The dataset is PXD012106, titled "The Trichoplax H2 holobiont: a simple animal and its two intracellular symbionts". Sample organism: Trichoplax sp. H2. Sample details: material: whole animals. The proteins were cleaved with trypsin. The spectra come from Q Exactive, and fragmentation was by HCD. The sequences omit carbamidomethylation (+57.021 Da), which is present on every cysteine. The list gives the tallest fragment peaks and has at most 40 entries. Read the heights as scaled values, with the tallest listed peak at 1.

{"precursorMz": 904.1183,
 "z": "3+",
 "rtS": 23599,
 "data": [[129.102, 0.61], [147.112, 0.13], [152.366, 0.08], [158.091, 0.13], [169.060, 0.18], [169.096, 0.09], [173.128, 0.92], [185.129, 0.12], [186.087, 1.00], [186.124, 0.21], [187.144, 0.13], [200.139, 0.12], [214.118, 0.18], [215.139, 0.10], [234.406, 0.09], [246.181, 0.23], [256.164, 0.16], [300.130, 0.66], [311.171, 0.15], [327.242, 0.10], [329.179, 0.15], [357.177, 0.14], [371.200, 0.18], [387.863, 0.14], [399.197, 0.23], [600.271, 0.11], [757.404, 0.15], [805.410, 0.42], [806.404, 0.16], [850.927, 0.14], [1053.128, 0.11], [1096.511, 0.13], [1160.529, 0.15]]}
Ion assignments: 129.10: y1-H2O+ | 147.11: y1+ | 158.09: a2+ | 169.06: b2-NH3+ | 186.09: b2+ | 246.18: y2+ | 256.16: LAA internal | 300.13: b3+ | 311.17: y5++ | 357.18: LQD internal | 371.20: a4+ | 399.20: b4+ | 850.93: y16++ | 1160.53: y10+
Best candidate: NANVLAALQDGAVAELGTHDELM(+15.99)DVK (fairly high, 90%)
Formula: C114H188N32O42S
Calculated mass: 2709.3280 Da
Error: +1.9 ppm
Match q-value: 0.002
From protein: Uncharacterized protein (TRIADDRAFT_54423, B3RRZ8)
Location: 561-586
Order not shown by the fragments: N1-A2, L5-D10, G11-L16, G17-E21, L22-D24